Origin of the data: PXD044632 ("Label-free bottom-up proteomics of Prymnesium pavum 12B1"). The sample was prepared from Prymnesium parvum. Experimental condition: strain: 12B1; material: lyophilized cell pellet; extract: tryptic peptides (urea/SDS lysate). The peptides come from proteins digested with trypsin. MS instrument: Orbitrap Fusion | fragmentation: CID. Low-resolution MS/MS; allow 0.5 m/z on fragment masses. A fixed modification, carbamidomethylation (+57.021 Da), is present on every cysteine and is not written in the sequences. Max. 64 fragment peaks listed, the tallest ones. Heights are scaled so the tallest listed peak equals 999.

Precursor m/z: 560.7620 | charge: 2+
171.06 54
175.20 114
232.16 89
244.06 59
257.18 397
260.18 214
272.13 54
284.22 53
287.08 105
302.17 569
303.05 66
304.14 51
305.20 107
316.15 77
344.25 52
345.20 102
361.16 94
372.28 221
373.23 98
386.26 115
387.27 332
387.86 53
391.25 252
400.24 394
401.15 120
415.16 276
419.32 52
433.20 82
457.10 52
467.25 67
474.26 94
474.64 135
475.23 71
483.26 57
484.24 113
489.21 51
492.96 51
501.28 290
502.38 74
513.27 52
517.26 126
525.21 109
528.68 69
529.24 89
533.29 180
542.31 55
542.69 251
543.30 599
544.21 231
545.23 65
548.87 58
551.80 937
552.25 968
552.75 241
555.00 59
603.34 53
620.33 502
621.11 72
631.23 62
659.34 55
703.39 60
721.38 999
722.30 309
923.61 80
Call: GDNLTSDGSVR
Match confidence: 99%
Not ruled out: none found
Molecular formula: C43H73N15O20; Calculated monoisotopic mass: 1119.5156 Da; Precursor mass error: -5.5 ppm; Intensity explained: 44%; Backbone bonds with an ion: 6 of 10; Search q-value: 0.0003
Ion assignments:
175.20 y1
257.18 y2-17
287.08 b3
344.25 y3-17
361.16 y3
372.28 a4
400.24 b4
401.15 b4 isotope
483.26 b5-18
484.24 b5-17
501.28 b5
502.38 b5 isotope
533.29 y5
552.25 p-18^2
603.34 y6-17
620.33 y6
721.38 y7
722.30 y7 isotope